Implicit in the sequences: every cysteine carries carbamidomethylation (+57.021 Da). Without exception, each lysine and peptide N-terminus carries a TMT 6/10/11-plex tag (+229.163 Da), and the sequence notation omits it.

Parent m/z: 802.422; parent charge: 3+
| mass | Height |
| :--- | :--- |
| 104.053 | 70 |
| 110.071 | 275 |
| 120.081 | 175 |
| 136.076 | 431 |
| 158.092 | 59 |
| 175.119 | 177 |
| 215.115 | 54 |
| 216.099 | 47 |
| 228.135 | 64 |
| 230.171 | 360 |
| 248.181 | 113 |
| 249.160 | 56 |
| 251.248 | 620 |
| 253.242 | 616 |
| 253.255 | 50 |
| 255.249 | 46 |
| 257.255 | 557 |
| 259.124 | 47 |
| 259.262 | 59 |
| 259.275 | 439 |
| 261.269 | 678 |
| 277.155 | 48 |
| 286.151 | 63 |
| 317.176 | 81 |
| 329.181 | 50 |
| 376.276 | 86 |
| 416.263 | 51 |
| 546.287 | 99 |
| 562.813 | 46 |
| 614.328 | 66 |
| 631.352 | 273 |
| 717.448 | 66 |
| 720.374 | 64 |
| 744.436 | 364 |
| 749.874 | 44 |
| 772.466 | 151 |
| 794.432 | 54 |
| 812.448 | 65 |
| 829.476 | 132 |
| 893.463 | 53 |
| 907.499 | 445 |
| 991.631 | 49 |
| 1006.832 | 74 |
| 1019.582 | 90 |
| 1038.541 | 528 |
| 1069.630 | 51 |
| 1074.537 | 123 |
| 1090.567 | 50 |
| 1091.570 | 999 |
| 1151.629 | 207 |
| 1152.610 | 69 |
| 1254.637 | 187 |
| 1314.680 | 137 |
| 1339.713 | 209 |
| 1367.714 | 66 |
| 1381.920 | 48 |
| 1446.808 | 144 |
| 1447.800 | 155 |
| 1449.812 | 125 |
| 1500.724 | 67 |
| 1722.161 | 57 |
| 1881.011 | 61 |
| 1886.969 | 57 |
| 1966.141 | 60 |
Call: REISNFDYLMYLNTIAGR (prob. 0.99)
Molecular formula: C105[13C]4H170N27[15N]O31S
Bonds covered: 9 of 17
From protein: BEACH domain-containing protein (MGAL_10B025044, A0A8B6EES1)
Position in protein: 62-79
Precursor neutral mass: 2404.244 Da
Marked peaks: [(175.119, "y1"), (416.263, "y4"), (631.352, "y6"), (744.436, "y7"), (907.499, "y8"), (1038.541, "y9"), (1151.629, "y10"), (1314.680, "y11"), (829.476, "b5"), (1091.570, "b7"), (546.287, "b7++"), (1254.637, "b8"), (1367.714, "b9"), (749.874, "b10++"), (158.092, "y1-NH3"), (215.115, "y2-NH3"), (286.151, "y3-NH3"), (614.328, "y6-NH3"), (812.448, "b5-NH3"), (1074.537, "b7-NH3"), (1339.713, "a9"), (216.099, "internal NT"), (228.135, "internal LN"), (249.160, "internal YL-CO"), (277.155, "internal YL"), (329.181, "internal LNT"), (104.053, "Imm-M"), (120.081, "Imm-F"), (136.076, "Imm-Y"), (230.171, "tag ion")]

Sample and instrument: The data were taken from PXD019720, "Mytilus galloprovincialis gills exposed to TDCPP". The sample was obtained from Mytilus galloprovincialis. The sample: run type: fraction series; material: gills; mixed conditions: control, solvent control (acetone) and TDCPP 10 µg/L at 7 and 28 days; extract: high pH reversed-phase peptide fraction; fraction: fraction 7. The proteins had been digested by trypsin. Data acquired on LTQ Orbitrap Elite.